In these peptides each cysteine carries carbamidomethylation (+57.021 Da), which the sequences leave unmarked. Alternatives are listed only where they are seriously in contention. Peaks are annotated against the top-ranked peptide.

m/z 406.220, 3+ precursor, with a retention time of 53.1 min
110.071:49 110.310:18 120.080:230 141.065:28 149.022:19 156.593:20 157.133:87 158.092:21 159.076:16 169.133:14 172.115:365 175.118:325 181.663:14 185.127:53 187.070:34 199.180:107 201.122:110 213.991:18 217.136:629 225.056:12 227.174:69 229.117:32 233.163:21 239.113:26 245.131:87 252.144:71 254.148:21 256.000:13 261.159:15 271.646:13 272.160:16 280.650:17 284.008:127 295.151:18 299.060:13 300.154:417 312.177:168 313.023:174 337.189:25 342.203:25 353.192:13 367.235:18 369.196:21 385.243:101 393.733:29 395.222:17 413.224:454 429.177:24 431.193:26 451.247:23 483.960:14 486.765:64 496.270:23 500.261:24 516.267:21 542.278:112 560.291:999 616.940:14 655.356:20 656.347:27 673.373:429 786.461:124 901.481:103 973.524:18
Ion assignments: 175.118 = y1; 312.177 = y2; 156.593 = y2(2+); 413.224 = y3; 560.291 = y4; 280.650 = y4(2+); 673.373 = y5; 337.189 = y5(2+); 786.461 = y6; 393.733 = y6(2+); 901.481 = y7; 451.247 = y7(2+); 486.765 = y8(2+); 245.131 = b2; 431.193 = b4; 158.092 = y1-NH3; 295.151 = y2-NH3; 542.278 = y4-H2O; 271.646 = y4-H2O(2+); 656.347 = y5-NH3; 217.136 = a2; 157.133 = internal LA-CO; 159.076 = internal AD-CO; 185.127 = internal LA; 187.070 = internal AD; 199.180 = internal LL-CO; 201.122 = internal DL-CO; 227.174 = internal LL; 229.117 = internal DL; 233.163 = internal LF-CO; 239.113 = internal TH; 261.159 = internal LF; 300.154 = internal LAD; 342.203 = internal DLL; 110.071 = immonium H; 120.080 = immonium F
Candidate: MLADLLFTHR, 99%
Molecular formula: C55H89N15O14S
Matched intensity: 80%
Protein: Olfactory receptor 10H3 (OR10H3, O60404)
Neutral mass: 1215.638 Da

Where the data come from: Sample: Homo sapiens. The protein sample was treated with trypsin for digestion. The fragments were produced by HCD.